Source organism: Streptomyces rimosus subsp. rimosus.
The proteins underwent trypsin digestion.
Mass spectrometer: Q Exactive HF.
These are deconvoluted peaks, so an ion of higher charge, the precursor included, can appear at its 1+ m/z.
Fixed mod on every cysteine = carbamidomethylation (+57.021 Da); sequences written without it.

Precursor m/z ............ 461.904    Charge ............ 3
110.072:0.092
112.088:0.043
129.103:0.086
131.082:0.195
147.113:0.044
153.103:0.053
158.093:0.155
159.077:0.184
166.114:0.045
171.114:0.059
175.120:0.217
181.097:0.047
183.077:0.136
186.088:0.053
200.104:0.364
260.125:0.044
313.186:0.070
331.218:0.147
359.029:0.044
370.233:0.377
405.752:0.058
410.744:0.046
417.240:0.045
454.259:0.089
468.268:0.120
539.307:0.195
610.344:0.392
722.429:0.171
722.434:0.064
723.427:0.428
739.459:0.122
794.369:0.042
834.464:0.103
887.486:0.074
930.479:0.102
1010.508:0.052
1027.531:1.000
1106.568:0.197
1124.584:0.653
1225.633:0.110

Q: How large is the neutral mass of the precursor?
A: 1382.690 Da, i.e. (m/z − 1.00728) × 3.

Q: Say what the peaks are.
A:
112.088 → Imm-R-NH3
131.082 → a2+
158.093 → y1-NH3+
159.077 → b2+
166.114 → y2++
175.120 → y1+
200.104 → AQ internal
260.125 → b3+
331.218 → y2+
930.479 → y8+
1010.508 → y9-NH3+
1027.531 → y9+
1106.568 → y10-H2O+
1124.584 → y10+
1225.633 → y11+

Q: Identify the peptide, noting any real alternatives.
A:
- SATPPAQSPTDRR (0.99)

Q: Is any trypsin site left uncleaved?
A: The sequence shows 1: after R12.